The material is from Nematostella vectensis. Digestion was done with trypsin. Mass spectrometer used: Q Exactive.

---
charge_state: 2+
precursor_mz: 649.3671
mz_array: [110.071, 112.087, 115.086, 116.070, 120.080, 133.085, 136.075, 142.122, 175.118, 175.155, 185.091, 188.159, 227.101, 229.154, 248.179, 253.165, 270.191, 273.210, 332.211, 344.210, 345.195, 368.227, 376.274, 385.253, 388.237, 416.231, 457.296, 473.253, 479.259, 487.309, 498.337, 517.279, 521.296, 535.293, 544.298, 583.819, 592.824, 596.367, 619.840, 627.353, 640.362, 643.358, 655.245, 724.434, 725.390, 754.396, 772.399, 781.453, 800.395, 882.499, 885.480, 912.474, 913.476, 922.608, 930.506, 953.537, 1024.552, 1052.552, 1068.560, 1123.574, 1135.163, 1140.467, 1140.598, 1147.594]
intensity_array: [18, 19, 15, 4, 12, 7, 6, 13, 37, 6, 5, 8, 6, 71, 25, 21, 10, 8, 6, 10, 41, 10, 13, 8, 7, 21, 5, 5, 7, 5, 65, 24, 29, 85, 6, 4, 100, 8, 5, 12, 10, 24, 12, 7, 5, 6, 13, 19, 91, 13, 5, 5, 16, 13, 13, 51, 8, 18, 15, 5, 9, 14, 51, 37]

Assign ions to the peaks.
R-NH3 immonium = 112.087 | internal PE = 227.101 | y2 = 229.154 | internal LR = 270.191 | b1 = 345.195 | y3-NH3 = 368.227 | y3 = 385.253 | a2 = 388.237 | b2 = 416.231 | y4 = 498.337 | b3 = 517.279 | b8++ = 535.293 | b9++ = 583.819 | p-H2O++ = 640.362 | y6 = 724.434 | a6 = 772.399 | y7 = 781.453 | b6 = 800.395 | y8 = 882.499 | a7 = 885.480 | b7 = 913.476 | y9 = 953.537 | b8-NH3 = 1052.552

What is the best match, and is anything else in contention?
[+229.1629]-DATGPELRPL
P(correct): 99%
Other contenders: none

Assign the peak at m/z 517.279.
The ion b3 accounts for m/z 517.279: the first 3 residues (DAT), charge 1+.

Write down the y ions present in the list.
y2, y3, y4, y6, y7, y8 and y9.

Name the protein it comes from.
Angiotensin-converting enzyme (NEMVEDRAFT_v1g190941, A7SKY7), residues 637 to 646.